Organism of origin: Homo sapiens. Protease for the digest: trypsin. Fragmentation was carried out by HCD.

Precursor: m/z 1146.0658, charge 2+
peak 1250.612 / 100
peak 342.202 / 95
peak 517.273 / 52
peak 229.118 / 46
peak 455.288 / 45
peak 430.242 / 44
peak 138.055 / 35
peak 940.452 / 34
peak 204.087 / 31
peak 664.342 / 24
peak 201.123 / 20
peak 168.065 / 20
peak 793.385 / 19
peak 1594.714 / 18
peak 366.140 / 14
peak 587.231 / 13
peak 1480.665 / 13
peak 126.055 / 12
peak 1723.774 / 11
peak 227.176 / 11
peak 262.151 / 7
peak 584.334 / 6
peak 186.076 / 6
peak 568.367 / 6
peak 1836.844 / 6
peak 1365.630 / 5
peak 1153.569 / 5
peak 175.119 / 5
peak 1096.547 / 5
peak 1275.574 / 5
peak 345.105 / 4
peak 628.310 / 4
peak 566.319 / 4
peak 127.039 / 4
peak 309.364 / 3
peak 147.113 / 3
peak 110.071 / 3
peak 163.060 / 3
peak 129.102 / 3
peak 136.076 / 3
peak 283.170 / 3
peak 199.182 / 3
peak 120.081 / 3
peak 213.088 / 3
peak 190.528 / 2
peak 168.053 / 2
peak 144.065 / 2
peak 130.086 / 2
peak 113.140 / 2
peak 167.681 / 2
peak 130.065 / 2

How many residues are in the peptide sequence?
21 residues long.

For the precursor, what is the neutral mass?
First m/z − 1.00728, then × 2: 2290.117 Da.

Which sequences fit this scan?
DLIILENDDPGGVFEFSPASR
Est. probability: 99%
Alternative assignments: nothing close

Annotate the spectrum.
175.119 [y1], 262.151 [y2], 430.242 [y4], 517.273 [y5], 664.342 [y6], 793.385 [y7], 940.452 [y8], 1096.547 [y10], 1153.569 [y11], 1250.612 [y12], 1365.630 [y13], 1480.665 [y14], 1594.714 [y15], 1723.774 [y16], 1836.844 [y17], 229.118 [b2], 342.202 [b3], 455.288 [b4], 568.367 [b5], 201.123 [a2], 199.182 [internal LI-28], 213.088 [internal DP], 227.176 [internal LI], 345.105 [internal NDD], 120.081 [immonium F]

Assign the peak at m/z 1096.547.
You are looking at y10 at m/z 1096.547, which corresponds to the last 10 residues (GVFEFSPASR), charge 1+.

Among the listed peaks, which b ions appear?
b2, b3, b4 and b5.

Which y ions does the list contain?
y1, y2, y4, y5, y6, y7, y8, y10, y11, y12, y13, y14, y15, y16 and y17.